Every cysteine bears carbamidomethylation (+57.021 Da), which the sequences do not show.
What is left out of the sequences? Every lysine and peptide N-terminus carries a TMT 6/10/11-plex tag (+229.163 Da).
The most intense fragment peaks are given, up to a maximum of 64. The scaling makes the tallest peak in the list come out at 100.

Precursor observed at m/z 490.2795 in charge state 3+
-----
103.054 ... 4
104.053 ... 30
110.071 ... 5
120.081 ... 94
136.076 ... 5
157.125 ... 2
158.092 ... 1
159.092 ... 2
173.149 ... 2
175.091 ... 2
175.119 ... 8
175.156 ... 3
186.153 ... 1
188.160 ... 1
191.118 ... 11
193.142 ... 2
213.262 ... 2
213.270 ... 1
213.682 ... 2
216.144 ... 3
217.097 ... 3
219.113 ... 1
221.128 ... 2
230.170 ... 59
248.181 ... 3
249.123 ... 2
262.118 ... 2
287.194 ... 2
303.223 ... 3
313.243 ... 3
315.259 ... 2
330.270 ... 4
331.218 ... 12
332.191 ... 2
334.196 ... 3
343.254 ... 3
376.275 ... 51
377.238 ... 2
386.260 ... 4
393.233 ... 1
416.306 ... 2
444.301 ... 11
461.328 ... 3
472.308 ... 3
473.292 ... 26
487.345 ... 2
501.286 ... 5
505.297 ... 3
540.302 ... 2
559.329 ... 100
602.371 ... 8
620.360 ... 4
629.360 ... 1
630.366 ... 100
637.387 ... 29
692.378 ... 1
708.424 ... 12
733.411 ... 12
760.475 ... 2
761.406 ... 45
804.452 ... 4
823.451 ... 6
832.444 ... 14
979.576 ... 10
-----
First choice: TLDAMAFNK 0.99
Modified residues: only the fixed ones
Monoisotopic mass: 1467.8161 Da
Cleavages seen: 7 of 8
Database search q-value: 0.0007
Organism: Homo sapiens
Measured neutral mass: 1467.817 Da
Assignments: b(4) at 630.366, b(3) at 559.329, Imm-F at 120.081, intact tag at 230.170, y(1) at 376.275, b(5) at 761.406, Imm-M at 104.053, y(3) at 637.387, y(2)-NH3 at 473.292, b(6) at 832.444, b(1) at 331.218, y(4) at 708.424, a(5) at 733.411, b(2) at 444.301, internal AF-CO at 191.118, a(4) at 602.371, a(6) at 804.452, y(3)-NH3 at 620.360, y(2)-H2O at 472.308, a(1) at 303.223, internal FN at 262.118, a(2) at 416.306, internal AF at 219.113

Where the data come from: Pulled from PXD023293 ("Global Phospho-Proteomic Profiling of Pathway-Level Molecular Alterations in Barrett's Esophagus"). The sample analysed here came from Homo sapiens. Digestion enzyme: trypsin. Note that the instrument was Q Exactive HF-X. Fragment m/z values are singly charged equivalents where a charge could be assigned, and as recorded otherwise.